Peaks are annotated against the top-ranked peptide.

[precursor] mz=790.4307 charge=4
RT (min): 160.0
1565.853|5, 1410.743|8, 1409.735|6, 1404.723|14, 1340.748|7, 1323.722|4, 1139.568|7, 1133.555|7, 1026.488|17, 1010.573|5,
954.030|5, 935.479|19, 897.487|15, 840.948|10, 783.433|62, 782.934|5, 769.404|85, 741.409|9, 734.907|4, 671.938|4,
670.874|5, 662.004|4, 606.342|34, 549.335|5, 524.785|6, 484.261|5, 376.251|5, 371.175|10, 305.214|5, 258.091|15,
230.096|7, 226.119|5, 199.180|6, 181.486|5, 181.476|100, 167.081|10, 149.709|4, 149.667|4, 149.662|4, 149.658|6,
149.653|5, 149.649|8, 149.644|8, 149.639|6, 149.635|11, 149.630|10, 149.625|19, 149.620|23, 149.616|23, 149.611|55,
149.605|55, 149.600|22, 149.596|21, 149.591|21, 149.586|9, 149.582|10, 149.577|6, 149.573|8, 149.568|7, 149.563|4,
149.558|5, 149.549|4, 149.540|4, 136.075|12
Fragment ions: y6++ at 549.335, y8 at 1340.748, y8++ at 670.874, y9++ at 734.907, y10 at 1565.853, y10++ at 783.433, y11++ at 840.948, y12++ at 897.487, y13++ at 954.030, y14++ at 1010.573, b1 at 376.251, b3 at 606.342, b4 at 769.404, b6 at 1026.488, b7 at 1139.568, y8-NH3 at 1323.722, a4 at 741.409, internal-PC(cam)L at 371.175, internal-PC(cam)LL at 484.261, Y immonium at 136.075, cleaved tag at 305.214
Best candidate: (tmtpro)-ATEYPC(cam)LLILDPQNEFETLRK(tmtpro), 0.99
Mods: a TMTpro tag on the N-terminus, carbamidomethylation on C6 and a TMTpro tag on K21
Molecular formula: C130[13C]14H230N30[15N]4O42S
Matched intensity: 35%
Cleavages seen: 12 of 20
From protein: TBC1 domain family member 13 (Tbc1d13, Q8R3D1)
Residues: 140-160
Protein's organism: Mus musculus
Observed mass: 3157.694 Da
Residues the ladder does not order: T2-E3, P5-C6, N14-E15, F16-K21

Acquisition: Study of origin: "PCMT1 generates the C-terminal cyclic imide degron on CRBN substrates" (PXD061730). The study covers Homo sapiens and Mus musculus. Conditions of this sample: run type: fraction series; material: hippocampus; tmt channels: wild type and Crbn knockout mice (4 each); fraction: 14. The digestion used trypsin. Instrument: Orbitrap Eclipse (fragmentation by HCD).